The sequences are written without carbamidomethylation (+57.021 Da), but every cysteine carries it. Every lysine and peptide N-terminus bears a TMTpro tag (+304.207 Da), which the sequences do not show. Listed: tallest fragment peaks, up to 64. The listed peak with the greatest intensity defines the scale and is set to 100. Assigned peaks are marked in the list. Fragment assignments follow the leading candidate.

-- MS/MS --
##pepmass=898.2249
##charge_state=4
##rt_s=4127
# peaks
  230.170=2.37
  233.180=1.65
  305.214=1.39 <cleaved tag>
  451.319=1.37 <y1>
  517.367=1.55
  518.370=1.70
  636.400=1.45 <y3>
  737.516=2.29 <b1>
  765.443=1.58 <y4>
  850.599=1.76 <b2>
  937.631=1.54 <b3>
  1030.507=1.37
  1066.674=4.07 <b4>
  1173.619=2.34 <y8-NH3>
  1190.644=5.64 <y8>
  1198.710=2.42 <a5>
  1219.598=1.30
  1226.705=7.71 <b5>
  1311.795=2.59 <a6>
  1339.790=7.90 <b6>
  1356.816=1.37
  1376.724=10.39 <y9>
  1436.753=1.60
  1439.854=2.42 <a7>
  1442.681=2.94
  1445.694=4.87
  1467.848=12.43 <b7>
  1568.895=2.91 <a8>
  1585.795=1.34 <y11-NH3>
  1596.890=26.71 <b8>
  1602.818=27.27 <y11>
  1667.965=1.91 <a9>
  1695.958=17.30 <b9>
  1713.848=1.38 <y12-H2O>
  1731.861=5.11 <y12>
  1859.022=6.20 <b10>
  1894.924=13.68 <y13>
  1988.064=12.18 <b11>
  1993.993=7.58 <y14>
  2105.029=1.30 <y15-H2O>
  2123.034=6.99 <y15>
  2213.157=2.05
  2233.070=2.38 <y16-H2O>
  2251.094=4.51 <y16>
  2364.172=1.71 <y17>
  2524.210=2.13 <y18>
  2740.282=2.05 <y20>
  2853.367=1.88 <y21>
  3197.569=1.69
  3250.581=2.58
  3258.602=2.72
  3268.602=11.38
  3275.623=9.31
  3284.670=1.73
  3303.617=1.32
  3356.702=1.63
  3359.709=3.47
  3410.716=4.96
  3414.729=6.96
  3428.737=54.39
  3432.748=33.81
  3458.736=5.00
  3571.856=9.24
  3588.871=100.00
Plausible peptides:
1) KLSECLQEVYEPEWPGRDEANK (99%)
Modified residues: only the fixed ones
Formula: C140[13C]21H252N34[15N]6O49S
Mass error: +0.0 ppm
Bond coverage: 16 of 21
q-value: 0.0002
From protein: Myc box-dependent-interacting protein 1 (Bin1, O08839)
Order taken from the database: P12-E13, P15-D18, A20-N21

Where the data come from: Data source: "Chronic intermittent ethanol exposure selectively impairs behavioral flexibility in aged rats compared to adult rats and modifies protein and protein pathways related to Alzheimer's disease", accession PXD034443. The sample was taken from Rattus norvegicus. Sample conditions: material: hippocampus; time: aged (70 weeks old at start); tmt mix: ethanol gavage and water gavage rats; fraction: 1. The peptides result from digestion with trypsin. MS instrument: Q Exactive HF.